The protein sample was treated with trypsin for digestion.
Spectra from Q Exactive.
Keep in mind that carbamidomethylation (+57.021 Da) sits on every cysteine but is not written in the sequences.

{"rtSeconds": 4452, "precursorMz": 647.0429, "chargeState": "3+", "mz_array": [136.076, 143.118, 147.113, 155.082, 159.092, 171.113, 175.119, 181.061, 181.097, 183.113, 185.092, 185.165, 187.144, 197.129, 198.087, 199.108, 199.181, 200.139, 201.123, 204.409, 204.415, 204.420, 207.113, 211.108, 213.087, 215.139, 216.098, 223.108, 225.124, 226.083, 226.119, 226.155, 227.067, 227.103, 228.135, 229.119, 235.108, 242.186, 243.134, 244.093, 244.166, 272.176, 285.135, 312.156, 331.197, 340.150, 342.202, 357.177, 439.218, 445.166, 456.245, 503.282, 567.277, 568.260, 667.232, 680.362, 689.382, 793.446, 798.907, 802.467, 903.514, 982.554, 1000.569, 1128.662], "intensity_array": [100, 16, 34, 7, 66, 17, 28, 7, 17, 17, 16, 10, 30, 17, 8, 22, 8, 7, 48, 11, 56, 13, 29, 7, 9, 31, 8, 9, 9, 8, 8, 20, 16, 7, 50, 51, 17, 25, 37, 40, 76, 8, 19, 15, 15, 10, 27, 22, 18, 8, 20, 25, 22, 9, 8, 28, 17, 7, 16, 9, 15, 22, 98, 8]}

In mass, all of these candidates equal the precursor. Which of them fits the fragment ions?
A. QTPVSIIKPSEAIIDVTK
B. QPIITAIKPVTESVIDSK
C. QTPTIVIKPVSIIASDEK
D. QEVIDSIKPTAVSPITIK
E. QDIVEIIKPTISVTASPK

E
b and y ions that find a matching peak: 1 for A, 2 for B, 1 for C, 2 for D and 12 for E.

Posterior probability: 99%
Annotated peaks:
- y1+, 147.113
- a2+, 216.098
- b2-H2O+, 226.083
- y2-H2O+, 226.155
- b2-NH3+, 227.067
- b2+, 244.093
- y2+, 244.166
- y3+, 331.197
- b3-NH3+, 340.150
- internal IVE, 342.202
- b3+, 357.177
- b4-NH3+, 439.218
- b4+, 456.245
- y5+, 503.282
- b5-H2O+, 567.277
- b5-NH3+, 568.260
- b6-H2O+, 680.362
- y7+, 689.382
- b7-H2O+, 793.446
- y8+, 802.467
- y9+, 903.514
- y10-H2O+, 982.554
- y10+, 1000.569
- y11+, 1128.662